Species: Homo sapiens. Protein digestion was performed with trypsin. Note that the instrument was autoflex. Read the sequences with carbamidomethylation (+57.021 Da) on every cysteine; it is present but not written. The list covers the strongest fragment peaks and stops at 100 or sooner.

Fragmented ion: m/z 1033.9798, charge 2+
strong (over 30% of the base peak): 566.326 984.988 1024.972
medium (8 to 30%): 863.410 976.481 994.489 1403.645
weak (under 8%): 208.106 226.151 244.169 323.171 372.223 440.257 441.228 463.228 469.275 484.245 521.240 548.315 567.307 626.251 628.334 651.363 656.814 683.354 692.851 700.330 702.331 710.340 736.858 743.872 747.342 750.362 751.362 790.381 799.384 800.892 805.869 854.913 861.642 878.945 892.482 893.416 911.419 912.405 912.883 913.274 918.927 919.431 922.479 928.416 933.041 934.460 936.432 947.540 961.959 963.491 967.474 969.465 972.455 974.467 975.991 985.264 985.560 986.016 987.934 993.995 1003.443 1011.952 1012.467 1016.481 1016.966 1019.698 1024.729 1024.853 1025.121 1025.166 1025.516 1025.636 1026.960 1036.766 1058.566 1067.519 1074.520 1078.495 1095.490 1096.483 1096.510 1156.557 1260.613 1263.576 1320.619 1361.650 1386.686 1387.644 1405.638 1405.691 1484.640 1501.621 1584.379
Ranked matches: {"ETPRPEGGSPSPAGT[+79.9663]PPQPK": "99%"}
Mods: phosphorylation on T15
Molecular formula: C85H136N25O33P
Theoretical neutral mass: 2065.9470 Da
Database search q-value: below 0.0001
Neutral mass: 2065.945 Da
Order not shown by the fragments: P3-R4, P5-E6, G7-S9, P10-S11, P12-A13, P19-K20
Assigned peaks: {"244.17": "y2", "323.17": "internal-PPQ", "372.22": "y3", "469.28": "y4", "484.25": "b4", "521.24": "y10-18(2+)", "566.33": "y5", "702.33": "b15-98(2+)", "710.34": "b6", "747.34": "y6", "799.38": "b17-98(2+)", "863.41": "b18-98(2+)", "893.42": "b9-18", "911.42": "b9", "912.41": "b18(2+)", "918.93": "y18(2+)", "919.43": "y18(2+) iso1", "969.47": "y19(2+)", "972.46": "y9", "984.99": "p-98(2+)", "1024.97": "p-18(2+)", "1058.57": "y11-98", "1078.50": "b11-17", "1095.49": "b11", "1156.56": "y11", "1263.58": "b13", "1320.62": "b14", "1403.65": "b15-98", "1501.62": "b15"}